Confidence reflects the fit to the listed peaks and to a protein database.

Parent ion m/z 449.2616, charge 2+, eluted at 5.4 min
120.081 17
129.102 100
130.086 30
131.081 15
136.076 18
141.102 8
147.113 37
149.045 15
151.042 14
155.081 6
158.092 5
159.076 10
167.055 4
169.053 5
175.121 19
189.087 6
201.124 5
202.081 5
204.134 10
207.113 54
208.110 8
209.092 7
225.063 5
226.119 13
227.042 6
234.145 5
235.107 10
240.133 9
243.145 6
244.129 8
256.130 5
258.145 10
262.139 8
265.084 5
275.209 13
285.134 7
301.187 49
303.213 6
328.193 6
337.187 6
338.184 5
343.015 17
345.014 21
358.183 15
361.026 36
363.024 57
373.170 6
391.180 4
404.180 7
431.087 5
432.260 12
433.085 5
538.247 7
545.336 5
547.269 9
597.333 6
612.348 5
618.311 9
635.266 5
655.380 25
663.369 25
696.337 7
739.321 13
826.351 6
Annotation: y1 (147.113) | y2 (204.134) | y3 (301.187) | y7 (655.380) | y7++ (328.193) | b2 (243.145) | b6 (597.333) | y1-H2O (129.102) | y1-NH3 (130.086) | b2-NH3 (226.119) | internal ASV-H2O (240.133) | internal PAS (256.130) | internal ASV (258.145)
Peptide: KNPASVPGK
Posterior probability: 0.98
Lower-ranked matches: none in contention
Mods: none
Precursor error: +0.8 ppm
Explained intensity: 34%
Backbone bonds with an ion: 4 of 8
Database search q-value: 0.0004
Order not shown by the fragments: K1-N2, P3-V6

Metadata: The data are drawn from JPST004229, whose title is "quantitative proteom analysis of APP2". The material is from Arabidopsis thaliana. The proteins were cleaved with trypsin. The peptide ions were fragmented by HCD; the mass spectrometer was Orbitrap Exploris 480.